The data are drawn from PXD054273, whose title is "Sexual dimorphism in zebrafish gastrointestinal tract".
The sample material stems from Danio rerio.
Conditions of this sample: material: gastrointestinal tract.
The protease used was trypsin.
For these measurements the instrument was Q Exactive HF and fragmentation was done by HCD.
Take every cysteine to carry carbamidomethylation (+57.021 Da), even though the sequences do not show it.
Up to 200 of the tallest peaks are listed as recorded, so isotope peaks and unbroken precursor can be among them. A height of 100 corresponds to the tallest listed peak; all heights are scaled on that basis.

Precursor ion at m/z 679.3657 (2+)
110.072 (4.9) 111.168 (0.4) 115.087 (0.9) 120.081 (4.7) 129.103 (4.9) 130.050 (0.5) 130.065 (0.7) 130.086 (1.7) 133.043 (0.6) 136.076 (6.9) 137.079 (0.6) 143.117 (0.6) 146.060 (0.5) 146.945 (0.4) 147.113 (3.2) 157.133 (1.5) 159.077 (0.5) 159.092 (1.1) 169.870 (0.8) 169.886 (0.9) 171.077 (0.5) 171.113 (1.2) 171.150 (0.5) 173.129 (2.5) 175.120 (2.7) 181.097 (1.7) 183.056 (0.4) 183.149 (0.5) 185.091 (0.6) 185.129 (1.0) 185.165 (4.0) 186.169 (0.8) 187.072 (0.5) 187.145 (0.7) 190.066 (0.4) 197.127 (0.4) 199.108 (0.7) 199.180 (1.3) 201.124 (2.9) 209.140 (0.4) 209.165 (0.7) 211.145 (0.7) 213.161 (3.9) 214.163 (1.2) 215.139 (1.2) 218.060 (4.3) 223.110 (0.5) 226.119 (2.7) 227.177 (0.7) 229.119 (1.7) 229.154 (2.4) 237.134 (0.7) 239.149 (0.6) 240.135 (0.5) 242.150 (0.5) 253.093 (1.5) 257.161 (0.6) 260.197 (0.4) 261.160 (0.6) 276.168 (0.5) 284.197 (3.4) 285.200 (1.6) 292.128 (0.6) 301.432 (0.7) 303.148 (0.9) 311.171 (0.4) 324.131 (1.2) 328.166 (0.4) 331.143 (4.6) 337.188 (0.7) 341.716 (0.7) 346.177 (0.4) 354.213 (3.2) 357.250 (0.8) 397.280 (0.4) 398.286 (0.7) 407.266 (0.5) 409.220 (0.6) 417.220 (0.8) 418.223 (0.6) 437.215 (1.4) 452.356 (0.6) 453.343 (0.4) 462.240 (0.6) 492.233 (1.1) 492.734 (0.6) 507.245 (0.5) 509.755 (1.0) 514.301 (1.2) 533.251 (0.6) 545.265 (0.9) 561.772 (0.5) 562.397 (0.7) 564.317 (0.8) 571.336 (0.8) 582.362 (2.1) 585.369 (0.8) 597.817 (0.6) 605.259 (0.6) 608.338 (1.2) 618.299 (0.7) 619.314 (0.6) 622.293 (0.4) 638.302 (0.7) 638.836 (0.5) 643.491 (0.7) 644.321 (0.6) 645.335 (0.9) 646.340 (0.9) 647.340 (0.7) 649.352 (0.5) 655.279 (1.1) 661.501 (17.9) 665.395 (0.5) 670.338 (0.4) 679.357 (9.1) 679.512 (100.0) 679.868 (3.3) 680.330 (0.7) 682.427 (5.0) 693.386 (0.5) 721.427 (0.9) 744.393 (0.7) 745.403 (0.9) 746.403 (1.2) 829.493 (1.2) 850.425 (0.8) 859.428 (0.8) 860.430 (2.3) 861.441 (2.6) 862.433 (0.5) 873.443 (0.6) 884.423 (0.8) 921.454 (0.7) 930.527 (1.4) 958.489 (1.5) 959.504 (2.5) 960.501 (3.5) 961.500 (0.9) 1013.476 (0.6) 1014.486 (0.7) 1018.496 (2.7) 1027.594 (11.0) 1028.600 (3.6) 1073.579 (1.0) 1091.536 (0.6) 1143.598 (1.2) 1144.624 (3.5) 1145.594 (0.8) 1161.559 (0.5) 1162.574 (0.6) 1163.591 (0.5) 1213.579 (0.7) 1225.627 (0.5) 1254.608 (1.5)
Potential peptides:
- CGLPTFPPIVTR: 0.99
Mods: only the fixed ones
Chemical formula: C62H100N16O16S
Explained intensity: 14%
Bond coverage: 7 of 11
Source protein: pancreatic elastase II (ela2l, Q7SZ51)
Position in protein: 17-28
Taxon: Danio rerio
Precursor neutral mass: 1356.717 Da
Termini: one end was not made by the enzyme
Stretches of unproven order: C1-G2, P4-T5, P8-V10
Annotation:
175.120 y1
276.168 y2
585.369 y5
682.427 y6
341.716 y6++
829.493 y7
1027.594 y9
514.301 y9++
218.060 b2
331.143 b3
665.395 y6-NH3
133.043 a1
190.066 a2
303.148 a3
328.166 int. PTF-H2O
346.177 int. PTF
407.266 int. PPIV
120.081 imm F
1028.600 y9 M+1